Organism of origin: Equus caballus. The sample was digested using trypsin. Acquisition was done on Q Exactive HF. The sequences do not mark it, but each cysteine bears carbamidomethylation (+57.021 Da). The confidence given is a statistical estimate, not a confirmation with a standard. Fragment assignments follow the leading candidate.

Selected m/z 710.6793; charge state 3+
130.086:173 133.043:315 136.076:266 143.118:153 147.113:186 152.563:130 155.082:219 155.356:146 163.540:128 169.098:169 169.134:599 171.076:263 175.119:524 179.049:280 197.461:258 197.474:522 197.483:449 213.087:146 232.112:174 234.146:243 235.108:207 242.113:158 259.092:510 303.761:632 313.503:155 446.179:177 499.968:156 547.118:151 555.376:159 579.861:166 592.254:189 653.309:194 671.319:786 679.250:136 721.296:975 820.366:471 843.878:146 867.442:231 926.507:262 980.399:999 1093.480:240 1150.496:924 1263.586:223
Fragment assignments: 133.043 C(cam) immonium; 155.082 internal-GP; 169.098 internal-AP; 175.119 y1; 259.092 internal-EE; 446.179 y3-NH3; 592.254 y4; 653.309 b7-H2O; 671.319 b7; 721.296 y5; 820.366 y6; 867.442 b9; 980.399 y7; 1093.480 y8; 1150.496 y9; 1263.586 y10
Putative IDs: {"TCAPALGPVIGICVEECQR": "almost certain, 99%"}
PTMs: only the fixed ones
Mass error: +4.4 ppm
Explained intensity: 53%
Backbone bonds with an ion: 9 of 18
From protein: WAP domain-containing protein (LOC102148710, A0A3Q2KWM2)
Residues: 59-77
Organism: Equus caballus
Neutral mass: 2129.016 Da
Order not fixed by the main ion series: T1-G7, P8-V9, E16-Q18